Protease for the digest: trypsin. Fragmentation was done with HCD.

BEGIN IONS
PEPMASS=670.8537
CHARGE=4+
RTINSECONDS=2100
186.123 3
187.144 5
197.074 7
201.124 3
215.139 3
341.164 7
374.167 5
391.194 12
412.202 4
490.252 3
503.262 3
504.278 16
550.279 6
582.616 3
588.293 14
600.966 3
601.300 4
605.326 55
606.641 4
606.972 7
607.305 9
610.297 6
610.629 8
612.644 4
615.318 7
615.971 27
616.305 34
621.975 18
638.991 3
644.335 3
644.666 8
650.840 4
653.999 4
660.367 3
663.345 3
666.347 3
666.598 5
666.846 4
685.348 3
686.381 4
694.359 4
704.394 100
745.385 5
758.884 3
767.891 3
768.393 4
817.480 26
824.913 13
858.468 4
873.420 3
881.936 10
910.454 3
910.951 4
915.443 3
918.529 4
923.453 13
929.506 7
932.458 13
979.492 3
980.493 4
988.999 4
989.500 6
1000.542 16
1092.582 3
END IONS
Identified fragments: 186.123 [b(1)], 187.144 [TI-CO internal], 201.124 [VT internal], 215.139 [TI internal], 374.167 [y(3)-NH3], 391.194 [y(3)], 490.252 [b(9)++], 504.278 [y(4)], 550.279 [b(15)+++], 588.293 [b(16)+++], 605.326 [y(5)], 621.975 [b(17)+++], 650.840 [b(12)++], 666.347 [precursor-H2O++++], 666.598 [precursor-NH3++++], 666.846 [precursor-NH3++++ iso1], 685.348 [b(13)-H2O++], 686.381 [y(6)-H2O], 694.359 [b(13)++], 704.394 [y(6)], 758.884 [b(14)-H2O++], 767.891 [b(14)++], 768.393 [b(14)++ iso1], 817.480 [y(7)], 824.913 [b(15)++], 873.420 [b(16)-NH3++], 881.936 [b(16)++], 918.529 [y(8)], 923.453 [b(17)-H2O++], 932.458 [b(17)++], 979.492 [b(9)], 980.493 [b(18)-NH3++], 988.999 [b(18)++], 989.500 [b(18)++ iso1], 1092.582 [b(10)]
First choice: [Carbamidomethyl]-KQVSDGVAHIHASFNNTIVTITDR
Match confidence: 30%
Close rivals: K[Carbamidomethyl]QVSDGVAHIHASFNNTIVTITDR (prob. 25%); KQVSDGVAH[Carbamidomethyl]IHASFNNTIVTITDR (prob. 15%); something unlisted (prob. 30%)
Localization is not certain.
Neutral mass: 2679.386 Da